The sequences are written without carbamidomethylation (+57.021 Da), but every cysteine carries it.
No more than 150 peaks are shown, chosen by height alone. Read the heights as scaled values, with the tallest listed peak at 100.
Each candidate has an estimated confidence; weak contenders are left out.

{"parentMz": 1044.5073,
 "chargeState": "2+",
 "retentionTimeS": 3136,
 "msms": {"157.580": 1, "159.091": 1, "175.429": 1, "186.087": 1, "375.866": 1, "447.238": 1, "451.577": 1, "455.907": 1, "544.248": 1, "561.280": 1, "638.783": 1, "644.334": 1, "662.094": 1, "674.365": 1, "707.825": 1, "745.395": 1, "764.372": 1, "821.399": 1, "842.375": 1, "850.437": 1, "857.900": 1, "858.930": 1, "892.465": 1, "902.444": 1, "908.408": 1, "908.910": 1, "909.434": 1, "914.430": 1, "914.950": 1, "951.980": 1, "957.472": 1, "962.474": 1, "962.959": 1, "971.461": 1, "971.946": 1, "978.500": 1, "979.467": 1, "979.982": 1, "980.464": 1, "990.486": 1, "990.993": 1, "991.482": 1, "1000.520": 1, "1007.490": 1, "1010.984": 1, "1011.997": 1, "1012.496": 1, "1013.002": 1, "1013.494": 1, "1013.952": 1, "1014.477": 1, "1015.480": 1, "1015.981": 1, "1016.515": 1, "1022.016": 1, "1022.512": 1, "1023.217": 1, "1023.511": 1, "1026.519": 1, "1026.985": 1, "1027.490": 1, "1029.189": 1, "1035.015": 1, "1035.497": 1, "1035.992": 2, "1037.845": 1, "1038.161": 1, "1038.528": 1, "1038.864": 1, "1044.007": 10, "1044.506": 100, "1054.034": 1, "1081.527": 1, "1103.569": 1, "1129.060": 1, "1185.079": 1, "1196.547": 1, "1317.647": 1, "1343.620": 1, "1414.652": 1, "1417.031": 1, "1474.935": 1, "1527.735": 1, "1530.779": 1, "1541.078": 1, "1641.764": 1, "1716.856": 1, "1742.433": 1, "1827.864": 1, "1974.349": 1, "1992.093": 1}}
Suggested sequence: GQVSWGRYFDFAINWNK
How sure: 0.99
Modified residues: none | Molecular formula: C99H134N26O25 | Calculated mass: 2087.0013 Da | Share of listed intensity explained: 85% | Cleavages seen: 13 of 16 | Precursor neutral mass: 2087.000 Da | Order not shown by the fragments: G1-Q2, G6-R7, Y8-F9
What each peak is: W immonium (159.091); b2 (186.087); y3 (447.238); y4-NH3 (544.248); y4 (561.280); y5 (674.365); b12++ (707.825); y6 (745.395); b13++ (764.372); b14++ (821.399); y13++ (858.930); y7 (892.465); y14++ (902.444); b15++ (914.430); y15++ (951.980); b16-NH3++ (962.959); b16++ (971.461); y8-NH3 (990.486); y8-NH3 isotope (991.482); y8 (1007.490); parent-H2O++ (1035.497); parent-H2O++ isotope (1035.992); parent++ (1044.506); b9 (1081.527); b10 (1196.547); y10 (1317.647); b11 (1343.620); b12 (1414.652); b13 (1527.735); y12 (1530.779); b14 (1641.764); y13 (1716.856); b15 (1827.864)

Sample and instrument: Experimental condition: run type: standard. Fragmentation | HCD. Material: synthetic peptides.